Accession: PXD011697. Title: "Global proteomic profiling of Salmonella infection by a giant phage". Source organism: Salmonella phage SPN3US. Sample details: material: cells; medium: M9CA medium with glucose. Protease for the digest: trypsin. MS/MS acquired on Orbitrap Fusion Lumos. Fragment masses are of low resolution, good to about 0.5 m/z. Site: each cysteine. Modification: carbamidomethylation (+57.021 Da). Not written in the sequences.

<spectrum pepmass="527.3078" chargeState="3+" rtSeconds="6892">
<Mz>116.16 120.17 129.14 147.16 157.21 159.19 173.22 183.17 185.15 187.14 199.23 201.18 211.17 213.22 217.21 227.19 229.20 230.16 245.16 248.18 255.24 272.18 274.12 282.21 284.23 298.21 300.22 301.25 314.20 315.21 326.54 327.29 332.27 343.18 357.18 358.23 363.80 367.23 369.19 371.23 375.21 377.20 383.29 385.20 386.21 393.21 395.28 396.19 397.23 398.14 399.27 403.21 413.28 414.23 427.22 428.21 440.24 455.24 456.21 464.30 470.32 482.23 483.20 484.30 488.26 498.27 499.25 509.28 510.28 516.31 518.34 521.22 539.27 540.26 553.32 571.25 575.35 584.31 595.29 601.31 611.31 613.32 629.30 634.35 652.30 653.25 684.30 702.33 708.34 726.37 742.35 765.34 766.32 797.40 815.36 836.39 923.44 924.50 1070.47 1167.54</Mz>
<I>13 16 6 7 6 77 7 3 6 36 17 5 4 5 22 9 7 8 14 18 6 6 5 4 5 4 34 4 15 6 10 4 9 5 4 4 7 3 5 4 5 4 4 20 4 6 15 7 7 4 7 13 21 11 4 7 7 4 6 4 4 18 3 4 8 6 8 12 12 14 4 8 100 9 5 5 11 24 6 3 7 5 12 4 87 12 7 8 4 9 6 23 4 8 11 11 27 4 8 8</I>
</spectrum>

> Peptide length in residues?
15 residues long.

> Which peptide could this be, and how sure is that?
SVLLPFSAILGSFTK 0.99

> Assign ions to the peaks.
120.17 imm F; 129.14 y1-H2O; 147.16 y1; 159.19 a2; 187.14 b2; 230.16 y2-H2O; 248.18 y2; 272.18 a3; 282.21 b3-H2O; 300.22 b3; 377.20 y3-H2O; 383.29 y7^2; 395.28 y3 or b4-H2O; 413.28 b4; 482.23 y4; 483.20 y4 13C; 510.28 b5; 539.27 y5; 540.26 y5 13C; 575.35 y11-H2O^2; 584.31 y11^2 or b12-H2O^2; 634.35 y6-H2O; 652.30 y6; 653.25 y6 13C; 726.37 b7-H2O; 765.34 y7; 766.32 y7 13C; 797.40 b8-H2O; 815.36 b8; 836.39 y8; 923.44 y9; 924.50 y9 13C; 1070.47 y10; 1167.54 y11